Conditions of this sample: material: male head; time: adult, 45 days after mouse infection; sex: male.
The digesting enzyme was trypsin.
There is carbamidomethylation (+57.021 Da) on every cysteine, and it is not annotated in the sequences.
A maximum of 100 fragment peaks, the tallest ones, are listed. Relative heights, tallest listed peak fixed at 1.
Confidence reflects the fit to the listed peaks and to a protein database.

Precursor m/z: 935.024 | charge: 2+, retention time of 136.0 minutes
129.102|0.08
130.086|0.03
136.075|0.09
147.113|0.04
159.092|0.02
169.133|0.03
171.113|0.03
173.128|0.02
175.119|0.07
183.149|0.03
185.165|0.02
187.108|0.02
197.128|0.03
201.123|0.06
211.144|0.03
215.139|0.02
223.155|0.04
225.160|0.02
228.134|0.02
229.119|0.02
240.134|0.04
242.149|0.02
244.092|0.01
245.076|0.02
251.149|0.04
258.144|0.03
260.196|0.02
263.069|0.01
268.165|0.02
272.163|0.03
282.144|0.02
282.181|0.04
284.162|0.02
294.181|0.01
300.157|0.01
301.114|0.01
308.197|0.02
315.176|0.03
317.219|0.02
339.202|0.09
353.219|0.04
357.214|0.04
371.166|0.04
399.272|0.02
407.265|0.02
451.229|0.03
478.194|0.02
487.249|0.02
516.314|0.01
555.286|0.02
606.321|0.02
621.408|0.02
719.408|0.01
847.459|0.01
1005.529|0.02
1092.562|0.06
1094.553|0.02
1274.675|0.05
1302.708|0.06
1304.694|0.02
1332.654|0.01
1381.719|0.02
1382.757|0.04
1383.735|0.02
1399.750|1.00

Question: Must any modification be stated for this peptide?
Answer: No reportable modification.

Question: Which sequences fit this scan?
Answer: IGISVPPLSASQLASSSVR
Assignment confidence: strong

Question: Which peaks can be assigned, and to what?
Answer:
internal-VP-CO	169.13
b2	171.11
internal-IS-CO	173.13
y1	175.12
internal-PL-CO	183.15
internal-SV	187.11
internal-VP	197.13
internal-IS	201.12
internal-PL	211.14
internal-GIS-H2O	240.13
internal-QL	242.15
internal-GIS	258.14
internal-LSA	272.16
internal-SVP	284.16
internal-VPP	294.18
internal-PPL	308.20
b4-H2O	353.22
internal-GISV	357.21
internal-VPPL	407.27
y6	606.32
y7	719.41
y8	847.46
y10	1005.53
y11	1092.56
y13	1302.71
y14	1399.75

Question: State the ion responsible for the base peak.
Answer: The ion at m/z 1399.750 is y14, corresponding to the last 14 residues (PPLSASQLASSSVR), charge 1+.

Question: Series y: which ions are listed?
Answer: y1, y6, y7, y8, y10, y11, y13 and y14.

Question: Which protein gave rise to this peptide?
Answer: Transmembrane protein 65 (G4VPQ7), residues 158 to 176.

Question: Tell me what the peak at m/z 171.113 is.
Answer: Ion b2 is the peak at m/z 171.113: the first 2 residues (IG), charge 1+.